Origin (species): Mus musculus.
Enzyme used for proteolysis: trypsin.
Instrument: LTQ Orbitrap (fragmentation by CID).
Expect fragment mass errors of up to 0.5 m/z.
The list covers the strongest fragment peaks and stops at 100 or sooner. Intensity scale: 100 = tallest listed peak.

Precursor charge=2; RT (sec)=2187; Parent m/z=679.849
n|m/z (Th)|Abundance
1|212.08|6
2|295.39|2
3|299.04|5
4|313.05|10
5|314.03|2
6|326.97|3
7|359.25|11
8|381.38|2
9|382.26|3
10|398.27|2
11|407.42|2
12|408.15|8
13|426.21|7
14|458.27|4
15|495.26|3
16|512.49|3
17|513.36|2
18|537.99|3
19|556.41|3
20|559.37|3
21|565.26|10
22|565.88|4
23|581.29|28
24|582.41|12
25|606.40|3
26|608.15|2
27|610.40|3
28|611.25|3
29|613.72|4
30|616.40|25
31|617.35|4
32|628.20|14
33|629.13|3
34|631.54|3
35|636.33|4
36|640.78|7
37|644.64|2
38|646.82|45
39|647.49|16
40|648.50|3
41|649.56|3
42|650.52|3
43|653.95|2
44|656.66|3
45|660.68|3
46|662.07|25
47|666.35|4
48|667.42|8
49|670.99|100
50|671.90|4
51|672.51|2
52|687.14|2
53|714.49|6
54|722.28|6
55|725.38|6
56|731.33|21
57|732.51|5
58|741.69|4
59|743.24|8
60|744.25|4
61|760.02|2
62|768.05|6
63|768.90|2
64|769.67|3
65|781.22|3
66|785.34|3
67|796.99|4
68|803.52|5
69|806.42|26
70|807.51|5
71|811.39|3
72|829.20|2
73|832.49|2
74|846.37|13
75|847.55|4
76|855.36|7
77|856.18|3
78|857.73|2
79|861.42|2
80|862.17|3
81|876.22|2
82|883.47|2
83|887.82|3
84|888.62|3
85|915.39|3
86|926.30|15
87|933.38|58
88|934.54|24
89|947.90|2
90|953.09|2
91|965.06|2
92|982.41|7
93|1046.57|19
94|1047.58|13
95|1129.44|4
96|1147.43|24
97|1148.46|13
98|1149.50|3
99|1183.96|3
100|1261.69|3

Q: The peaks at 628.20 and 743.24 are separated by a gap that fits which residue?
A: The residue matching the gap of 115.04 is aspartate (D), residue mass 115.03.

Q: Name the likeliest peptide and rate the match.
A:
  PNTLSDDGTVALR - 99%

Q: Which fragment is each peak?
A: 212.08 (b2); 313.05 (b3); 359.25 (y3); 408.15 (b4-H2O); 426.21 (b4); 458.27 (y4); 495.26 (b5-H2O); 559.37 (y5); 565.26 (y11-H2O++); 611.25 (b6-NH3); 616.40 (y6); 617.35 (y6 M+1); 628.20 (b6); 629.13 (b6 M+1); 670.99 (precursor-H2O++); 731.33 (y7); 732.51 (y7 M+1); 743.24 (b7); 744.25 (b7 M+1); 846.37 (y8); 847.55 (y8 M+1); 915.39 (y9-H2O); 933.38 (y9); 934.54 (y9 M+1); 982.41 (b10-H2O); 1046.57 (y10); 1047.58 (y10 M+1); 1147.43 (y11); 1148.46 (y11 M+1)

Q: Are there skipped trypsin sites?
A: It has none.

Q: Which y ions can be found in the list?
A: y3, y4, y5, y6, y7, y8, y9, y10 and y11.

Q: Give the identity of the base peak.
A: Assignment for m/z 670.99: precursor-H2O++, i.e. the whole peptide after loss of water.